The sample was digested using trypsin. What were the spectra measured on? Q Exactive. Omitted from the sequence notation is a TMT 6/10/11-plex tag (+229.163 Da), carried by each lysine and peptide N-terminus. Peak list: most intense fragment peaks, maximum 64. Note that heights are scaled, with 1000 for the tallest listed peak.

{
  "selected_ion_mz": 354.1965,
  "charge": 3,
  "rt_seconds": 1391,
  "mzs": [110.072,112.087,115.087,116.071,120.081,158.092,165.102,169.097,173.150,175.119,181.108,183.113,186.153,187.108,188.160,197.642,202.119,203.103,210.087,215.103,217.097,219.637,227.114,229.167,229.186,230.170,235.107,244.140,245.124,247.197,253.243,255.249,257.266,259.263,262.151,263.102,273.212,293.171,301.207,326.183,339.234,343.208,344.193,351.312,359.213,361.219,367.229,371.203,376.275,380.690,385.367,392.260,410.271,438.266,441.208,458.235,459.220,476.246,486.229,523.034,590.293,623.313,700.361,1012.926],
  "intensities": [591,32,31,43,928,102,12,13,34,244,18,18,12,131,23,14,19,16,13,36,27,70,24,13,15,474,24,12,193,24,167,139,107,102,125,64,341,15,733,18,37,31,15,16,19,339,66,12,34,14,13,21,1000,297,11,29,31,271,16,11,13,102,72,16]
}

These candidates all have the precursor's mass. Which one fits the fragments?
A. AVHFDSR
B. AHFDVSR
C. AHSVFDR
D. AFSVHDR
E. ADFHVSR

Candidate B, AHFDVSR.

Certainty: 0.99
What each peak is: 110.072 H immonium, 112.087 R-NH3 immonium, 120.081 F immonium, 158.092 y1-NH3, 169.097 internal VS-H2O, 175.119 y1, 187.108 internal VS, 215.103 internal DV, 219.637 b2++, 230.170 tag ion, 235.107 internal FD-CO, 244.140 y2-H2O, 245.124 y2-NH3, 262.151 y2, 263.102 internal FD, 273.212 a1, 293.171 b3++, 301.207 b1, 343.208 y3-H2O, 344.193 y3-NH3, 361.219 y3, 380.690 y6++, 410.271 a2, 438.266 b2, 458.235 y4-H2O, 459.220 y4-NH3, 476.246 y4, 623.313 y5, 700.361 b4